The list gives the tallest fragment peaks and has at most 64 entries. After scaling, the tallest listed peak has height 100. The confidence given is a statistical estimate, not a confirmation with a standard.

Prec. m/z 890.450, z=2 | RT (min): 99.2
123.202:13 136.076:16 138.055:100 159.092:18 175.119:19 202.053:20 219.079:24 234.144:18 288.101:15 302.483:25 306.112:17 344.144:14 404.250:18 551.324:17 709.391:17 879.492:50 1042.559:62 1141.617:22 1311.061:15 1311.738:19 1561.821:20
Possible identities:
* AM[Oxidation]SYGLVYGLSAFGLSK - confident
Mods: oxidation on M2
Molecular formula: C82H126N18O24S
Calculated monoisotopic mass: 1778.8913 Da
Intensity explained: 58%
Measured neutral mass: 1778.885 Da
Peak assignments:
123.202 13 n/a
136.076 16 imm. Y
138.055 100 n/a
159.092 18 n/a
175.119 19 n/a
202.053 20 n/a
219.079 24 b2
234.144 18 y2
288.101 15 b3-H2O
302.483 25 n/a
306.112 17 b3
344.144 14 n/a
404.250 18 y4
551.324 17 y5
709.391 17 y7
879.492 50 y9
1042.559 62 y10
1141.617 22 y11
1311.061 15 n/a
1311.738 19 y13
1561.821 20 y15

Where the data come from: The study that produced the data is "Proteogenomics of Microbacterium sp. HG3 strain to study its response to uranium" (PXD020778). Organism: Microbacterium sp. Recorded for this sample: strain: HG3. Proteins were subjected to digestion with trypsin. The measurements were made on Q Exactive HF.